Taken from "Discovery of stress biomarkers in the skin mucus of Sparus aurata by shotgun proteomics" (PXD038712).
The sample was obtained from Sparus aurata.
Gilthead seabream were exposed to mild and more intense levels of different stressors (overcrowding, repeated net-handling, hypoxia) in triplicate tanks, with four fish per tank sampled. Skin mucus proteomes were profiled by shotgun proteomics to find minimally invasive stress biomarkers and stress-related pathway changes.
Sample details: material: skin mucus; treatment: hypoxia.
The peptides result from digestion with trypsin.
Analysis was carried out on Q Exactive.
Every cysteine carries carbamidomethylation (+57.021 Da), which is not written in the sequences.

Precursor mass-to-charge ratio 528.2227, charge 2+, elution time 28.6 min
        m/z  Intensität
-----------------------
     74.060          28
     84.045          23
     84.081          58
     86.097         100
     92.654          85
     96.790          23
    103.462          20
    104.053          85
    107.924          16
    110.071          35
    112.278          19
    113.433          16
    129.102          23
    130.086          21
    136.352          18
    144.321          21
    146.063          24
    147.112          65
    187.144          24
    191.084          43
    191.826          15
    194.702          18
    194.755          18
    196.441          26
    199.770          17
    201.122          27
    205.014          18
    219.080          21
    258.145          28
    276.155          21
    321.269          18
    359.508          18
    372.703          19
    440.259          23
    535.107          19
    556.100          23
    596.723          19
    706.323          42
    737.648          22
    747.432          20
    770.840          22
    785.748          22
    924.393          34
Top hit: MSMSEVDEK, 0.99
PTMs: none
Elemental formula: C41H70N10O18S2
Mass error: -0.2 ppm
Share of listed intensity explained: 37%
Backbone bonds with an ion: 5 of 8
Protein match: AMP deaminase (AMPD3, A0A671TUS2)
Location: 24-32
Organism: Sparus aurata
Precursor neutral mass: 1054.431 Da
Order not fixed by the main ion series: S4-D7
Identified fragments:
84.045 imm(E-18)
84.081 imm(K-17)
104.053 imm(M)
129.102 y1-18
130.086 y1-17
147.112 y1
191.084 a2
219.080 b2
258.145 y2-18
276.155 y2
706.323 y6
924.393 y8